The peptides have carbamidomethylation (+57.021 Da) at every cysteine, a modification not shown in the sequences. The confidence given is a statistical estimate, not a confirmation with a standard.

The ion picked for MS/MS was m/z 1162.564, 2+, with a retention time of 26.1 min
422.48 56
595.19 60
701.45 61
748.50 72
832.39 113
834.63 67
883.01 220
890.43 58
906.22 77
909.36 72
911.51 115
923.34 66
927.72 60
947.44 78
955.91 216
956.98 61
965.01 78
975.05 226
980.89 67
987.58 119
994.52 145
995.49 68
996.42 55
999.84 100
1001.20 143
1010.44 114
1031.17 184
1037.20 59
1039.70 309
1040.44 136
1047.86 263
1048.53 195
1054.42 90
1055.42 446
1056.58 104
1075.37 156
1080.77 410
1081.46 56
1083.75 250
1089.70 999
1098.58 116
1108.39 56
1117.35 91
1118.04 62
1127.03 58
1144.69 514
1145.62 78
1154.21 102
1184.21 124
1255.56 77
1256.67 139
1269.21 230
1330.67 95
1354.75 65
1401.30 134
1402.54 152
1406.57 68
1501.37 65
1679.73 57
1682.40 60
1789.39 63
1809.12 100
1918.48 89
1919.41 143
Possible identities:
1. ASAPSPNAQVACDHCLKEAAVK: almost certain
Theoretical neutral mass: 2323.1049 Da | Bond coverage: 13 of 21 | Precursor neutral mass: 2323.113 Da
Ion assignments: 701.45 (y12(2+)); 906.22 (b10-NH3); 923.34 (b10); 955.91 (y17(2+)); 994.52 (b11); 995.49 (b11+i); 999.84 (y18(2+)); 1039.70 (b20(2+)); 1047.86 (y19(2+)); 1055.42 (y9); 1056.58 (y9+i); 1083.75 (y20(2+)); 1089.70 (b21(2+)); 1118.04 (y21-H2O(2+)); 1127.03 (y21(2+)); 1154.21 (b12); 1269.21 (b13); 1330.67 (y11); 1401.30 (y12); 1406.57 (b14); 1679.73 (b16); 1918.48 (b18-H2O)

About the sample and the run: Sample organism: Homo sapiens. Sample details: material: cultured cells; health: colorectal cancer; mixed cell lines: SW480 (non-metastatic) and SW620 (metastatic). Digestion was done with trypsin. Instrument: LTQ Orbitrap Velos. The fragment scans are low resolution (about ±0.5 m/z).